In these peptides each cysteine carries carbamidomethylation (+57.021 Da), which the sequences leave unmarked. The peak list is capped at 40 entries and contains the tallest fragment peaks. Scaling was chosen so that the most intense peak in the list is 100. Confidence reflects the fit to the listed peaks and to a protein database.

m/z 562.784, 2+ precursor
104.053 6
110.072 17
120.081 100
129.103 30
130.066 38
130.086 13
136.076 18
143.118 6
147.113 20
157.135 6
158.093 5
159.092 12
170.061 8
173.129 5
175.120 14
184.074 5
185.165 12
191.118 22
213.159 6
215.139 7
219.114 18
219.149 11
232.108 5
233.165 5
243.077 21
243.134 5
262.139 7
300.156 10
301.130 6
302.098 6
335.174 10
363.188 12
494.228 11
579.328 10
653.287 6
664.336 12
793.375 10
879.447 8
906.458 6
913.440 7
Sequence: FAIEGIMTDK (0.99)
PTMs: none
Calculated mass: 1123.5583 Da
Explained intensity: 54%
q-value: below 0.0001
Precursor neutral mass: 1123.553 Da
Order not shown by the fragments: F1-A2, G5-I6
Peak labels: 104.053 -> imm. M; 120.081 -> imm. F; 129.103 -> y1-18; 130.086 -> y1-17; 147.113 -> y1; 191.118 -> a2; 215.139 -> internal-IE-28; 219.114 -> b2; 243.134 -> internal-IE; 262.139 -> y2; 300.156 -> internal-IEG; 363.188 -> y3; 494.228 -> y4; 664.336 -> y6; 793.375 -> y7; 906.458 -> y8

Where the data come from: The sample comes from Neurospora crassa. Conditions of this sample: strain: FGSC 2489; genotype: wild type; medium: Vogel's salts, pre-grown on 2% sucrose; treatment: D-galacturonic acid + L-rhamnose; dose: 1 mM each; time: 2 minute. Peptides were produced with trypsin as the protease. These spectra were measured on Q Exactive.